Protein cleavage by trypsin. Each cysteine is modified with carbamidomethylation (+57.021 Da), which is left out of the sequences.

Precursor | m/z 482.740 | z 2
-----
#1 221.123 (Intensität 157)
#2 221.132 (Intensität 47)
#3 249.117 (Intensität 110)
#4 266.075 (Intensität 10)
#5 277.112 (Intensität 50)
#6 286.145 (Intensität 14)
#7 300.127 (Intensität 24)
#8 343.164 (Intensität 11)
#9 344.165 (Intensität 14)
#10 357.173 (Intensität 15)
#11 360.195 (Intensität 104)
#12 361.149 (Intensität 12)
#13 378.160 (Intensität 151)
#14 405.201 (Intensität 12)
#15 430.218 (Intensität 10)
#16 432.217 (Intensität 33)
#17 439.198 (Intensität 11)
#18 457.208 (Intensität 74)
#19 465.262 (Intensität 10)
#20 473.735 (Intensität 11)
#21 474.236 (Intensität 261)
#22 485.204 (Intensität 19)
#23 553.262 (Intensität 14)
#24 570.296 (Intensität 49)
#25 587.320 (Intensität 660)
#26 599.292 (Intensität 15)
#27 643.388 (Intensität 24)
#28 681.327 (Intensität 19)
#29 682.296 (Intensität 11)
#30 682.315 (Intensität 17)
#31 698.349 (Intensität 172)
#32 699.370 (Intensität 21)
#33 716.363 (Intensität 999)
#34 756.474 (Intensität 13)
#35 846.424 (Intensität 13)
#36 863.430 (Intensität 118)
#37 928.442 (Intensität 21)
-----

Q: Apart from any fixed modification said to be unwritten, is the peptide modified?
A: No, nothing to report.

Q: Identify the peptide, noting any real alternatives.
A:
1) TFELNGQR | confident

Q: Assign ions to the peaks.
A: a2 = 221.123, y2-NH3 = 286.145, internal NGQ = 300.127, internal ELN = 357.173, y3 = 360.195, b3 = 378.160, y7(2+) = 432.217, y4-NH3 = 457.208, prec-H2O(2+) = 473.735, y4 = 474.236, y5-NH3 = 570.296, y5 = 587.320, y6-H2O = 698.349, y6 = 716.363, y7 = 863.430

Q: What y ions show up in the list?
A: y3, y4, y5, y6 and y7.

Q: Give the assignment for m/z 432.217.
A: The ion at m/z 432.217 is y7(2+), corresponding to the last 7 residues (FELNGQR), charge 2+.